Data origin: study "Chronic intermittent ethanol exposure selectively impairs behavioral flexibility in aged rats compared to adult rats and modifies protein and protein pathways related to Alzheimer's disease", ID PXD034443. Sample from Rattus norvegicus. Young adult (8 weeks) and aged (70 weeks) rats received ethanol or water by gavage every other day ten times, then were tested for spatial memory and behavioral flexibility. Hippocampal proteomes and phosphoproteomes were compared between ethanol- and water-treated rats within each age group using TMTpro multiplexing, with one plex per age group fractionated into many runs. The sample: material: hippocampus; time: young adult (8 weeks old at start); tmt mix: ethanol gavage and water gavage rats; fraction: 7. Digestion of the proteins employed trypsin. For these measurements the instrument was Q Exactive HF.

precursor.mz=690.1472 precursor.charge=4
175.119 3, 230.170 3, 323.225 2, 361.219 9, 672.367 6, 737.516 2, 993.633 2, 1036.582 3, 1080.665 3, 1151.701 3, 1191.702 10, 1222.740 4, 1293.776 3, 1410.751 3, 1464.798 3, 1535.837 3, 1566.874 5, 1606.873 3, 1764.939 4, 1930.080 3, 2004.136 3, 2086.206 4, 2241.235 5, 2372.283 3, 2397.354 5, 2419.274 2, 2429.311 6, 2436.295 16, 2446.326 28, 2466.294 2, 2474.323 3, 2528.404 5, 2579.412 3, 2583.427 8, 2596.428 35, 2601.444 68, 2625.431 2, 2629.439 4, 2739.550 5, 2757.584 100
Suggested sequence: [+304.2071]-K[+304.2071]QQSAAASADSK[+304.2071]PVDVSR
Certainty: 99%
Mods: a TMTpro tag on the N-terminus, a TMTpro tag on K1 and a TMTpro tag on K12
Monoisotopic mass: 2756.5602 Da
Precursor error: -0.2 ppm
Explained intensity: 19%
Protein: Aminoacyl tRNA synthetase complex-interacting multifunctional protein 1 (Aimp1, Q4G079)
Precursor neutral mass: 2756.560 Da
Residues the ladder does not order: S8-D10, S11-K12, P13-D15, V16-S17
Peak annotations:
175.119 3 <y1>, 230.170 3 <none>, 323.225 2 <none>, 361.219 9 <y3>, 672.367 6 <y6>, 737.516 2 <b1>, 993.633 2 <b3>, 1036.582 3 <none>, 1080.665 3 <b4>, 1151.701 3 <b5>, 1191.702 10 <y8>, 1222.740 4 <b6>, 1293.776 3 <b7>, 1410.751 3 <none>, 1464.798 3 <y11>, 1535.837 3 <y12>, 1566.874 5 <b10>, 1606.873 3 <y13>, 1764.939 4 <y15>, 1930.080 3 <none>, 2004.136 3 <none>, 2086.206 4 <b12>, 2241.235 5 <none>, 2372.283 3 <none>, 2397.354 5 <b15>, 2419.274 2 <none>, 2429.311 6 <none>, 2436.295 16 <none>, 2446.326 28 <none>, 2466.294 2 <none>, 2474.323 3 <none>, 2528.404 5 <none>, 2579.412 3 <none>, 2583.427 8 <none>, 2596.428 35 <none>, 2601.444 68 <none>, 2625.431 2 <none>, 2629.439 4 <none>, 2739.550 5 <none>, 2757.584 100 <none>